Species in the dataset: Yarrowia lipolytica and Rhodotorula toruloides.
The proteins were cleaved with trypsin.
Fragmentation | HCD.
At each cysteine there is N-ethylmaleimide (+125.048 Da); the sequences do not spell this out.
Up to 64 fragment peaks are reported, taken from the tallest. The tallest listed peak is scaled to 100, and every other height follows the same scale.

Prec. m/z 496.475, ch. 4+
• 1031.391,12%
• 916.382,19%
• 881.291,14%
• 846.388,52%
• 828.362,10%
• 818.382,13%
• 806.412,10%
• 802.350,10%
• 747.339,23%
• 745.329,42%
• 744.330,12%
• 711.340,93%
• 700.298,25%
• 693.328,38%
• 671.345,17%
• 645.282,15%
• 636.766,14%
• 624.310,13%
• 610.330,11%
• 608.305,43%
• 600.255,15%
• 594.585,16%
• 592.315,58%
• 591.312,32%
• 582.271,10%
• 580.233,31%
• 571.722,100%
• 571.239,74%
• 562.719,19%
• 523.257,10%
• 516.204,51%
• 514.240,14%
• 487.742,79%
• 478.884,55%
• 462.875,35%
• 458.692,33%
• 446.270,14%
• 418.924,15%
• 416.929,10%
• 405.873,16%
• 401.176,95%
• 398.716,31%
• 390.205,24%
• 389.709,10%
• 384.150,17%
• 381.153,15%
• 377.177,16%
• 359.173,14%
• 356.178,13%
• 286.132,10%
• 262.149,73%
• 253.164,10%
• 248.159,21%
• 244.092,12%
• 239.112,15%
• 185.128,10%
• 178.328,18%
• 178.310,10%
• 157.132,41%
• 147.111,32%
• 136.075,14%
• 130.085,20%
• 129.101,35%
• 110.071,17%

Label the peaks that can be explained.
110.071 [H immonium], 157.132 [a2], 185.128 [b2], 239.112 [int. TH], 244.092 [int. QD], 262.149 [y2], 286.132 [y5^2+], 356.178 [b7^2+], 377.177 [y3], 458.692 [y8^2+], 514.240 [y4], 516.204 [y9^2+], 571.722 [y10-NH3^2+], 580.233 [y10^2+], 600.255 [y16^3+], 624.310 [b6], 636.766 [y11^2+], 693.328 [b7-H2O], 700.298 [y6], 711.340 [b7], 806.412 [b8-H2O], 916.382 [y8], 1031.391 [y9]

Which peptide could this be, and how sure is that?
AITHSNSLQDSEEGHDSR
Estimated confidence: secure, 99%

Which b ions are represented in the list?
b2, b6 and b7.